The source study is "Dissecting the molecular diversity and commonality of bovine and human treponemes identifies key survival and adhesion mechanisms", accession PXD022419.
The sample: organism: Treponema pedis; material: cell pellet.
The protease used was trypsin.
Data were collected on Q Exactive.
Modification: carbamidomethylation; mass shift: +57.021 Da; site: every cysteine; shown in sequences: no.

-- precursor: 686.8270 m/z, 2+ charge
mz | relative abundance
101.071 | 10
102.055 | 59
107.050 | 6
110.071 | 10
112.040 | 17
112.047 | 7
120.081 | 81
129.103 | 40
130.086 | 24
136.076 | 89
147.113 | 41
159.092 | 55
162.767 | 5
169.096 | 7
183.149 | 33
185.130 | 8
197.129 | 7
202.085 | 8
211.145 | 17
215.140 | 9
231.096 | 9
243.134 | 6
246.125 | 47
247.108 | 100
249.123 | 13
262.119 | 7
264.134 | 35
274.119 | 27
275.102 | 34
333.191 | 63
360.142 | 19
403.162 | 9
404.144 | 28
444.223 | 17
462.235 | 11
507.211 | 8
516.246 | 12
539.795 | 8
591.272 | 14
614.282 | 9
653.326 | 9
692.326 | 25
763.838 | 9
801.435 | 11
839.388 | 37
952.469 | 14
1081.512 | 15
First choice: QYELFTEEWK
Est. probability: 99%
Modifications: none
Elemental formula: C65H89N13O20
Calculated monoisotopic mass: 1371.6347 Da
Mass error: +3.5 ppm
Intensity explained: 70%
Bonds covered: 8 of 9
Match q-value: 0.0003
Measured neutral mass: 1371.639 Da
Stretches of unproven order: Q1-Y2
Peak labels: 147.113 y1; 333.191 y2; 462.235 y3; 591.272 y4; 692.326 y5; 839.388 y6; 952.469 y7; 1081.512 y8; 129.103 y1-H2O; 130.086 y1-NH3; 444.223 y3-H2O; 614.282 y9-NH3 2+; 274.119 b2-H2O; 275.102 b2-NH3; 403.162 b3-H2O; 404.144 b3-NH3; 516.246 b4-H2O; 101.071 a1; 264.134 a2; 215.140 int(EL-CO); 231.096 int(TE); 243.134 int(EL); 249.123 int(FT); 102.055 imm. E; 120.081 imm. F; 136.076 imm. Y; 159.092 imm. W